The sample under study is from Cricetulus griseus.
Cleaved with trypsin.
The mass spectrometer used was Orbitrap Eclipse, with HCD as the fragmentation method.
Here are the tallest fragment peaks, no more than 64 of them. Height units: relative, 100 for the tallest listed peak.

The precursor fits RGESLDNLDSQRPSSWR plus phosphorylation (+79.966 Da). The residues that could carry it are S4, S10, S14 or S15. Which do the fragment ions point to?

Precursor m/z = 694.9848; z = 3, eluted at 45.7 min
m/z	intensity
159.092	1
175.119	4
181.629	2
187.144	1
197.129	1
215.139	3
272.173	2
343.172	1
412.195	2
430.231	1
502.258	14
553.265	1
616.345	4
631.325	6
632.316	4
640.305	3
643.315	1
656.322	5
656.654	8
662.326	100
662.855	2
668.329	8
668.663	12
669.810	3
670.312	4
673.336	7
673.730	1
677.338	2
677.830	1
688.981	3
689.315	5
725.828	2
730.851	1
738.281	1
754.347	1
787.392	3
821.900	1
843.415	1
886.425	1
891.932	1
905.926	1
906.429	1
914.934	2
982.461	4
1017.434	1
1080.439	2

Modified at S4: RGES[Phospho]LDNLDSQRPSSWR. y8^2+ at 502.258, y11^2+ at 673.336 and y13^2+ at 787.392 will fit S4 but will not fit S10. Localization to S4 is in line with y8^2+ at 502.258, y5 at 632.316 and y11^2+ at 673.336; localization to S14 is not. The ion evidence from y8^2+ at 502.258, y5 at 632.316 and y11^2+ at 673.336 matches a modified S4 and not a modification on S15.

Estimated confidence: 99%
Explained peaks: {"y1": 175.119, "y5": 632.316, "y8^2+": 502.258, "y11^2+": 673.336, "y12^2+": 730.851, "y13^2+": 787.392, "b3": 343.172, "b6": 738.281, "b9": 1080.439, "y14-98^2+": 821.900, "y15-98^2+": 886.425, "y16-98^2+": 914.934, "b4-98": 412.195, "b6-98": 640.305, "b7-98": 754.347, "b9-98": 982.461, "b16-98^2+": 905.926, "p-98^3+": 662.326, "p-18^3+": 688.981, "p-17^3+": 689.315, "immonium W": 159.092, "b16-98^2+ 13C": 906.429}